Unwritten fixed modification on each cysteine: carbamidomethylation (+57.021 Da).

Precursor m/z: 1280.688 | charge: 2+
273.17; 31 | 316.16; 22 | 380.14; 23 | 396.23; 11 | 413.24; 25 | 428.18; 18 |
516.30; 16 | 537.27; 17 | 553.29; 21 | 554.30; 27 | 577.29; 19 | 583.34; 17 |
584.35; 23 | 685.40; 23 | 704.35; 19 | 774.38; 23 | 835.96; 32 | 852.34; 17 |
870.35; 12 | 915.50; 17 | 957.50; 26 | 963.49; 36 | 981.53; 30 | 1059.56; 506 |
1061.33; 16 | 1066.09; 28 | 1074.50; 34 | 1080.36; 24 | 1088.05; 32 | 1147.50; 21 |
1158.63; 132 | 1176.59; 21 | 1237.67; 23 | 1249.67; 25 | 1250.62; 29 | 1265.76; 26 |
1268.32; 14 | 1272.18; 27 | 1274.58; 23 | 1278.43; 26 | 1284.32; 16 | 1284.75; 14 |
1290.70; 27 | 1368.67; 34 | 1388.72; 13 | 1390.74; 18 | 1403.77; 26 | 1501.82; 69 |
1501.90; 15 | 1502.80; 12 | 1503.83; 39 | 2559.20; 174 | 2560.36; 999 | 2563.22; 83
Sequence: IIGEGLTYDDVLLVPNYSNVLPR
Conf.: 90%
Other candidates: n/a
Mods: none
Formula: C117H186N28O36
Intensity explained: 60%
Backbone bonds with an ion: 6 of 22
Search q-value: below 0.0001
Taxon: Flavobacterium johnsoniae
Residues the ladder does not order: I1-E4, G5-L6, T7-V11, P15-Y17, S18-R23
Identified fragments: 685.40 y(6)+; 1059.56 y(9)+; 1158.63 y(10)+; 413.24 b(4)+; 583.34 b(6)+; 1176.59 b(11)+; 1501.82 b(14)+; 1272.18 precursor-NH3++; 2560.36 precursor+; 380.14 internal TYD

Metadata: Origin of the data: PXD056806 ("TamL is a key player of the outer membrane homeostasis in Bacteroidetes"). The sample comes from Flavobacterium johnsoniae. Digest: trypsin. Source instrument: timsTOF Pro.